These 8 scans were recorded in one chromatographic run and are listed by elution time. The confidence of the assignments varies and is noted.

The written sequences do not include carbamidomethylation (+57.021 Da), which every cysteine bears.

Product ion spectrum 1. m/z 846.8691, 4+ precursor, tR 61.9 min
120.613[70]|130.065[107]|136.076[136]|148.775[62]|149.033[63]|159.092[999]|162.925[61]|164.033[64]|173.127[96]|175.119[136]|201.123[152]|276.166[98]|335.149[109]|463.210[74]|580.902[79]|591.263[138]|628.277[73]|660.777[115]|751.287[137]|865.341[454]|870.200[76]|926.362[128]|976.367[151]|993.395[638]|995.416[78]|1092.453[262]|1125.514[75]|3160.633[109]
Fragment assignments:
- y(1), 175.119
- y(2), 335.149
- y(3), 463.210
- y(4), 591.263
- y(5), 751.287
- y(6), 865.341
- y(7), 993.395
- y(8), 1092.453
- b(2), 201.123
- b(10), 1125.514
- y(7)-NH3, 976.367
- a(2), 173.127
- immonium Y, 136.076
- immonium W, 159.092
ID: LSSQCLHQNGETLYNSGDTWVQNCQQCR picked at isotope +1
Match confidence: about even
Alternatives: LSSQCLHQN(deam)GETLYNSGDTWVQNCQQCR [less likely]; LSSQCLHQNGETLYN(deam)SGDTWVQNCQQCR [less likely]

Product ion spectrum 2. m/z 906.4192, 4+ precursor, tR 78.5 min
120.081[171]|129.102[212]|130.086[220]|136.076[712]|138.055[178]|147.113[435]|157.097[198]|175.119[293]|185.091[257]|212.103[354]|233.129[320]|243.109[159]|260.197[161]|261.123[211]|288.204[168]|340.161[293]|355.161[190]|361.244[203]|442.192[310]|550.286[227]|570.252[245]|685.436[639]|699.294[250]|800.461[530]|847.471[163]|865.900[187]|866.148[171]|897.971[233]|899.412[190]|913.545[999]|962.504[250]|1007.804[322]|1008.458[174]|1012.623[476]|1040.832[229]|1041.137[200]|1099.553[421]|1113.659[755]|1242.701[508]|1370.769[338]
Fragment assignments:
- y(1), 147.113
- y(2), 260.197
- y(3), 361.244
- y(7), 847.471
- y(8), 962.504
- y(9), 1099.553
- y(9)²⁺, 550.286
- b(2), 261.123
- y(1)-H2O, 129.102
- y(1)-NH3, 130.086
- a(2), 233.129
- internal PNQ, 340.161
- immonium F, 120.081
- immonium Y, 136.076
ID: YPNQVYYRPMDEYSNQNNFVHDCVNITIK picked at isotope +1
Match confidence: highly likely
Order not shown by the fragments: Y1-P2, N3-V20, C23-I26

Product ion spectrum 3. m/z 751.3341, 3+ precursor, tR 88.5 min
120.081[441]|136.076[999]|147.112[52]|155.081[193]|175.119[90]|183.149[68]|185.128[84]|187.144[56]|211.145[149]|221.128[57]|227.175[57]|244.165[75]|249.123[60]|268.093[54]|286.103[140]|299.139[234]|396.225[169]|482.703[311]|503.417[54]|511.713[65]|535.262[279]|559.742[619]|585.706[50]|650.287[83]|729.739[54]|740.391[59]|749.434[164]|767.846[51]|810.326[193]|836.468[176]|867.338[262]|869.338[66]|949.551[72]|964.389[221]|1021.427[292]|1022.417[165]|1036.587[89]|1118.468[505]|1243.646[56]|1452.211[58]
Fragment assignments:
- y(1), 175.119
- y(4), 535.262
- y(5), 650.287
- y(6), 810.326
- y(7), 867.338
- y(8), 964.389
- y(8)²⁺, 482.703
- y(9), 1021.427
- y(10), 1118.468
- y(10)²⁺, 559.742
- a(2), 299.139
- internal PG, 155.081
- internal PL-CO, 183.149
- internal PL, 211.145
- internal TF-CO, 221.128
- internal TF, 249.123
- internal PLGQ, 396.225
- immonium F, 120.081
- immonium Y, 136.076
ID: YYPLGQTFYPGPGCDSLCR picked at isotope +1
Match confidence: more likely than not
Alternatives: YYPLGQ(deam)TFYPGPGCDSLCR [less likely]

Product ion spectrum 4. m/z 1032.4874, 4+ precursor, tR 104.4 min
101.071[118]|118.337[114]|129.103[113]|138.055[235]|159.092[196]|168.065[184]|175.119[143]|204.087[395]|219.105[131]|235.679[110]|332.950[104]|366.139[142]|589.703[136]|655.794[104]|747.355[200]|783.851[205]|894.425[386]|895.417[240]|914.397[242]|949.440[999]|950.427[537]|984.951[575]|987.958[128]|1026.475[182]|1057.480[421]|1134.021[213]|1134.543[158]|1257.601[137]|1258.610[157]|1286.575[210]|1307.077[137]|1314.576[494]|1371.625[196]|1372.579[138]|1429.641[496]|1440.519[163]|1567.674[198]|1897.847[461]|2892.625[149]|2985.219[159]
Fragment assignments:
- y(1), 175.119
- y(6), 747.355
- y(7), 894.425
- y(8), 1057.480
- y(10), 1257.601
- y(12), 1429.641
- y(13)²⁺, 783.851
- y(16), 1897.847
- y(16)²⁺, 949.440
- y(17)²⁺, 984.951
- y(20)²⁺, 1134.021
- y(24)²⁺, 1314.576
- b(12), 1286.575
- b(8)-NH3, 914.397
- b(9)-H2O, 1026.475
- immonium Q, 101.071
- immonium W, 159.092
- y(10) isotope, 1258.610
ID: VTEANWETIQGGVIGSGCGQLAPYAHGDSLYFNGCQIR picked at isotope +1
Match confidence: highly likely
Order not shown by the fragments: V1-G12, V13-I14, G15-C18, G19-L21, P23-A25, G27-D28, S29-L30, N33-I37

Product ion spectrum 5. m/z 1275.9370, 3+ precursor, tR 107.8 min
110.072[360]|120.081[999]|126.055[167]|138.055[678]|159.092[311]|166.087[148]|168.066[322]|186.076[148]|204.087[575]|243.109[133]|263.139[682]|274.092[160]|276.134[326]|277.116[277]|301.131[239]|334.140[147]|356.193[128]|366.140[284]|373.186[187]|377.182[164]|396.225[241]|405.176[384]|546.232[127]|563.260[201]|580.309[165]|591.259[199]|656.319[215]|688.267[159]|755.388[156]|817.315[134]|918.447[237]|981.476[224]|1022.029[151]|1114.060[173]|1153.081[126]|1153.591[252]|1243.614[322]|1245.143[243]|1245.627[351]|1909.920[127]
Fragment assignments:
- y(1), 166.087
- y(2), 263.139
- y(6), 755.388
- y(7), 918.447
- y(10), 1243.614
- y(20)²⁺, 1153.081
- y(22)²⁺, 1245.143
- b(3), 276.134
- b(4), 405.176
- b(5), 591.259
- y(3)-H2O, 373.186
- b(6)-NH3, 688.267
- b(7)-NH3, 817.315
- a(4), 377.182
- a(5), 563.260
- internal NQ, 243.109
- internal FE, 277.116
- internal WN, 301.131
- internal GFE, 334.140
- internal LNQ, 356.193
- internal PGLQ, 396.225
- internal PSPGLQ, 580.309
- immonium H, 110.072
- immonium F, 120.081
- immonium W, 159.092
- y(20)²⁺ isotope, 1153.591
ID: AGFEWNEDGAGTTPSPGLQPAHLTFPLDYHLNQPF picked at isotope +1
Match confidence: more likely than not
Alternatives: AGFEWNEDGAGTTPSPGLQ(deam)PAHLTFPLDYHLNQPF [less likely]

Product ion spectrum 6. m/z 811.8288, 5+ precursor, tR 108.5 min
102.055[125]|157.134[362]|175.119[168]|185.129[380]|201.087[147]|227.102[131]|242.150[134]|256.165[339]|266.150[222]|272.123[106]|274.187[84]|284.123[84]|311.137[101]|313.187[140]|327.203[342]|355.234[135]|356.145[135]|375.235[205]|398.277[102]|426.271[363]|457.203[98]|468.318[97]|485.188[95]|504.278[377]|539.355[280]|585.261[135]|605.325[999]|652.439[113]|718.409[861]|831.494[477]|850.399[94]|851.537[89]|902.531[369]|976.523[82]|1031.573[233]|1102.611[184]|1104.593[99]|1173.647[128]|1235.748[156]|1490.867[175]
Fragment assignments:
- y(1), 175.119
- y(2), 274.187
- y(3), 375.235
- y(4), 504.278
- y(5), 605.325
- y(6), 718.409
- y(7), 831.494
- y(8), 902.531
- y(9), 1031.573
- y(10), 1102.611
- y(11), 1173.647
- b(2), 185.129
- b(3), 256.165
- b(4), 327.203
- b(5), 426.271
- b(6), 539.355
- b(7), 652.439
- b(9), 851.537
- b(12), 1235.748
- b(15), 1490.867
- a(2), 157.134
- a(5), 398.277
- internal EA, 201.087
- internal PE, 227.102
- internal LQ, 242.150
- internal PPA, 266.150
- internal EAA, 272.123
- internal GPE, 284.123
- internal LQA, 313.187
- internal LLQ, 355.234
- internal PEE, 356.145
- internal PSGSQ, 457.203
- internal PEEE, 485.188
- internal PSGSQQ, 585.261
- immonium E, 102.055
ID: ALAAVLLQALDRPASPPAPSGSQQGPEEEAAEALLTETVR picked at isotope +1
Match confidence: highly likely
Order not shown by the fragments: A1-L2, Q8-A9, L10-R12, P13-S15, P16-E29

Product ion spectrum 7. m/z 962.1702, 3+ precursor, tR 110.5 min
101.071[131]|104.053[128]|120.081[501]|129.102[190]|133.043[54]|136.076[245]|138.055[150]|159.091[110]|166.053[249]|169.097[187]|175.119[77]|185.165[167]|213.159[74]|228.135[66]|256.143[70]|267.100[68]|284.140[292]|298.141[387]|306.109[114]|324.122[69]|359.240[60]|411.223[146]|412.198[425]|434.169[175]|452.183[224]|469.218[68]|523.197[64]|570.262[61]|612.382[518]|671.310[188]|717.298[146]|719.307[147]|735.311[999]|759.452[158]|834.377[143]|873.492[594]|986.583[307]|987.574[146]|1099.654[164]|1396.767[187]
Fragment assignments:
- y(1), 175.119
- y(3), 359.240
- y(6), 612.382
- y(7), 759.452
- y(8), 873.492
- y(9), 986.583
- y(10), 1099.654
- b(2), 213.159
- a(2), 185.165
- internal GVA, 228.135
- internal PAE, 298.141
- internal PAEL, 411.223
- immonium Q, 101.071
- immonium M, 104.053
- immonium F, 120.081
ID: VLETQDLNGDGLMTPAELINFPGVALR picked at isotope +1
Match confidence: highly likely
Order not shown by the fragments: V1-L2, E3-E17, P22-V24, A25-L26

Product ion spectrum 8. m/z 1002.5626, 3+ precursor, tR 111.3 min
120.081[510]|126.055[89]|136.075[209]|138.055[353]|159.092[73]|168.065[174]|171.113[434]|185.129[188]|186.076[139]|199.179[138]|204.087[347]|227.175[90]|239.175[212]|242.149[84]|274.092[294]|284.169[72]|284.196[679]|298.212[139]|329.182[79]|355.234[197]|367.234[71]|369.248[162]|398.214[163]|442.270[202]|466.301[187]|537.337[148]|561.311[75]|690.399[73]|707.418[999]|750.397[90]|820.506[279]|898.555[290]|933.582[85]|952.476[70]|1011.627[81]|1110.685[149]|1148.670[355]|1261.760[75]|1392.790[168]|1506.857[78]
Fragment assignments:
- y(2), 284.169
- y(3), 398.214
- y(6), 707.418
- y(7), 820.506
- y(8), 933.582
- y(10), 1148.670
- y(11), 1261.760
- y(12), 1392.790
- b(2), 171.113
- b(3), 284.196
- y(6)-NH3, 690.399
- b(6)-H2O, 537.337
- internal AL, 185.129
- internal LL-CO, 199.179
- internal LL, 227.175
- internal LQ, 242.149
- internal ALL, 298.212
- internal SLQ, 329.182
- internal QLL, 355.234
- internal ALLA, 369.248
- internal PVLNH, 561.311
- immonium F, 120.081
ID: VALLASLQDGAFQNALMISQLLPVLNHK picked at isotope +1
Match confidence: highly likely
Order not shown by the fragments: V1-A2, L4-L16, S19-Q20, P23-L25, H27-K28

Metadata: Species sampled: Homo sapiens. Sample details: material: cerebrospinal fluid; method: label-free nanoLC-MS/MS, Q Exactive DDA Top12. The technique used to fragment the peptides was HCD.